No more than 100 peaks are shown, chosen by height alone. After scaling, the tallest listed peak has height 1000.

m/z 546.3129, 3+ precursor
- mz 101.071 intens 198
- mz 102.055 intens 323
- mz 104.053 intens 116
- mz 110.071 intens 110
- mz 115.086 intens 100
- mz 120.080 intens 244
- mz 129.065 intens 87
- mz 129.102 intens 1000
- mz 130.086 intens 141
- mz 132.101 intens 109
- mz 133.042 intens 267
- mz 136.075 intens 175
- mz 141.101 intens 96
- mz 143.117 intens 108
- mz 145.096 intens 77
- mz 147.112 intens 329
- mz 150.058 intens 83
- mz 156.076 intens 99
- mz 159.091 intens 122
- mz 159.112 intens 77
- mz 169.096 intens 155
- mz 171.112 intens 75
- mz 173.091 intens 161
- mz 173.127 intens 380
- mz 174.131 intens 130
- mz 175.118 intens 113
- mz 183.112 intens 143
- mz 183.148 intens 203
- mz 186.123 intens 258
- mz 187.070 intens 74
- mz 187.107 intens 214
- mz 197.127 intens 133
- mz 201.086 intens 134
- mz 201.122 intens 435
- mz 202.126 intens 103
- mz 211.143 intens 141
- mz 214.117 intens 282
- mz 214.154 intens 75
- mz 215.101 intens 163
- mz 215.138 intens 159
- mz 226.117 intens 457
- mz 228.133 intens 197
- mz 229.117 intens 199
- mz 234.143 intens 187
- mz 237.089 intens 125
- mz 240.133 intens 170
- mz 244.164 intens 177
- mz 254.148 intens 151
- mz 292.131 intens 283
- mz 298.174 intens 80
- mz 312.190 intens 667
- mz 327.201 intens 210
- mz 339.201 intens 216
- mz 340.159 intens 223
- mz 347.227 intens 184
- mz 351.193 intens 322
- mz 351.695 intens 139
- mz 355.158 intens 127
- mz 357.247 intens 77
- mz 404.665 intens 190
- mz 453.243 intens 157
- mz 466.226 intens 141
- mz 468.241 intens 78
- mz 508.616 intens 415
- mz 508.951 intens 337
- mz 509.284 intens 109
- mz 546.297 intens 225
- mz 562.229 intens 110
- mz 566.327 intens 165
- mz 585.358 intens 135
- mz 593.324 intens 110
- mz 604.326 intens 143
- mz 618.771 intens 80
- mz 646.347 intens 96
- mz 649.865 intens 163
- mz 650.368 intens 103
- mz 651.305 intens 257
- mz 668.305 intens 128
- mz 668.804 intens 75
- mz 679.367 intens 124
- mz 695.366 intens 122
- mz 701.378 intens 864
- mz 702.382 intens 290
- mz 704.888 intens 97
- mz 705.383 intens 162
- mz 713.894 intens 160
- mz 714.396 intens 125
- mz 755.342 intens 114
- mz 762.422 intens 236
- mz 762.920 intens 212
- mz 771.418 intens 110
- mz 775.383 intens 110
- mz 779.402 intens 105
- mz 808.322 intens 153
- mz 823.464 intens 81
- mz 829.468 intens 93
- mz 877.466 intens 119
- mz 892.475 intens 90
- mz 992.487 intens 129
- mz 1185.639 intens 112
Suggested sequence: LPQINLEKPAADLSK
Estimated probability: 99%
Runners-up: none
Monoisotopic mass: 1635.9196 Da
Error: -1.6 ppm
Share of listed intensity explained: 43%
Bonds covered: 11 of 14
Order not shown by the fragments: L6-E7, A10-D12
Matched peaks: 129.102: y1-H2O, 701.378: y7, 508.616: y14+++, 508.951: y14+++ isotope, 147.112: y1, 102.055: imm(E), 351.193: y7++, 702.382: y7 isotope, 762.422: y14++, 339.201: b3, 762.920: y14++ isotope, 183.148: a2, 101.071: imm(Q), 234.143: y2, 347.227: y3, 240.133: int(PAA), 566.327: b5, 649.865: y12++, 705.383: y13-NH3++, 713.894: y13++, 453.243: int(PQIN), 604.326: y6, 211.143: b2, 130.086: y1-NH3, 351.695: y7++ isotope, 355.158: int(PAAD), 714.396: y13++ isotope, 695.366: int(PQINLE), 1185.639: y11, 593.324: y11++, 509.284: y14+++ 2nd isotope, 650.368: y12++ isotope, 704.888: y13-H2O++, 829.468: y8, 468.241: int(PAADL)

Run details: Source organism: Actinia fragacea. Recorded for this sample: extract: SDT buffer protein extract, trypsin digest. The digesting enzyme was trypsin. These are HCD spectra acquired on Q Exactive HF.